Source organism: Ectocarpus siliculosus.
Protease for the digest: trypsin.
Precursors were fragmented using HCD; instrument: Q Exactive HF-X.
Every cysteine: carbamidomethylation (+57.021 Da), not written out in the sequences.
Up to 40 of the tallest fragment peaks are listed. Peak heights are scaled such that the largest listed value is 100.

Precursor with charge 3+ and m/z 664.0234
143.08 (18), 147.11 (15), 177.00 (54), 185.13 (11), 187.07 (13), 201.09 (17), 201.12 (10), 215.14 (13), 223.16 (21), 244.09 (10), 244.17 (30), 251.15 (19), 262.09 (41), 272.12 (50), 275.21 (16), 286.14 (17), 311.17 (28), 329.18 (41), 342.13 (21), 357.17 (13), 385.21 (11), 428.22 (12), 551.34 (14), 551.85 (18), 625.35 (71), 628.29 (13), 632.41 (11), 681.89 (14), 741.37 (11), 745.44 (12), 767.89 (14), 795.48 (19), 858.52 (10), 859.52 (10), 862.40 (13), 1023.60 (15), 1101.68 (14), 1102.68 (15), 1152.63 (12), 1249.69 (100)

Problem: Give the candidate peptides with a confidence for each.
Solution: AN(deam)GLAAEIPEDLYMLIKK (98%)

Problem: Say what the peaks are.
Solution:
mz,ion
147.11,y1
187.07,b2
244.09,b3
272.12,internal AAE
275.21,y2
286.14,internal N(deam)GL
342.13,internal PED
385.21,internal LAAE
428.22,b5
625.35,y10++
628.29,b7
632.41,y5
681.89,y11++
741.37,b8
795.48,y6
1023.60,y8
1152.63,y9
1249.69,y10

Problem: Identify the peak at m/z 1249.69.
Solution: What appears at m/z 1249.69 is y10, namely the last 10 residues (PEDLYMLIKK), charge 1+.

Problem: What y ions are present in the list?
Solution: y1, y2, y5, y6, y8, y9, y10 and y11.

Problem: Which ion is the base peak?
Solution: m/z 1249.69 is assigned as y10, that is, the last 10 residues (PEDLYMLIKK), charge 1+.

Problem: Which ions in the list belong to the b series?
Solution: b2, b3, b5, b7 and b8.